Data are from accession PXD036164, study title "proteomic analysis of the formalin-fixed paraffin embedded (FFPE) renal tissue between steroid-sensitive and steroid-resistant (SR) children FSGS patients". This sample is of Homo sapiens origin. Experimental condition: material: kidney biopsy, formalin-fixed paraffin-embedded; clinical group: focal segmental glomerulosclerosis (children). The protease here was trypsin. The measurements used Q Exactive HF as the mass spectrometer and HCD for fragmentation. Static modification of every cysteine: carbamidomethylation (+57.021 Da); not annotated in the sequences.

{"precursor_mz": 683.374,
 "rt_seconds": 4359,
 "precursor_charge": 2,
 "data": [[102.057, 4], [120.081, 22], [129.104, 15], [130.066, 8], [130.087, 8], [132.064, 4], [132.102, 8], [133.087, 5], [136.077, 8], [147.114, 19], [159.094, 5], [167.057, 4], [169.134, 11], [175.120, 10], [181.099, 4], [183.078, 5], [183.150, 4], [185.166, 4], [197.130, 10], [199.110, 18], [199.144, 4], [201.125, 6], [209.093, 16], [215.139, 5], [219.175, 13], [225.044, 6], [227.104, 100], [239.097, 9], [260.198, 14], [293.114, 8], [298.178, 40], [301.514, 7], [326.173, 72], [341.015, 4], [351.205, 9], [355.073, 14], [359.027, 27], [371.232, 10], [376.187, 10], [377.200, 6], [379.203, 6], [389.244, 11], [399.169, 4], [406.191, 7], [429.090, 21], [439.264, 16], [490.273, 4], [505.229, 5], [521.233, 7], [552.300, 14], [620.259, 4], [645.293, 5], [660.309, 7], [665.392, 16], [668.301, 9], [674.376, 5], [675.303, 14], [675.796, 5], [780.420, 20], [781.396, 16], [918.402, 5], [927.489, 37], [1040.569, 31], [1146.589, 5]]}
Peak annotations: {"y1 +K": 147.114, "y2 +I": 260.198, "y3 +E": 389.244, "y4 +Y": 552.300, "y5 +I": 665.392, "y6 +D": 780.420, "y7 +F": 927.489, "y8 +L": 1040.569, "b2 +(+27.99)-TP": 227.104, "b3 +V": 326.173, "b4 +L": 439.264, "y1-18": 129.104, "y1-17": 130.087, "y3-18": 371.232, "b2-18": 209.093, "a1": 102.057, "a2": 199.110, "a3": 298.178, "precursor-18^2": 674.376, "PV-28 internal": 169.134, "PV internal": 197.130, "YE internal": 293.114, "LFD internal": 376.187, "immonium F": 120.081, "immonium Y": 136.077}
Interpretation: (+27.99)-TPVLFDIYEIK
Confidence: 90%
Mods: formylation on the N-terminus | Explained intensity: 64% | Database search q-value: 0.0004 | From protein: Annexin A11 (ANXA11, P50995) | Protein positions: 272-282 | Order taken from the database: T1-P2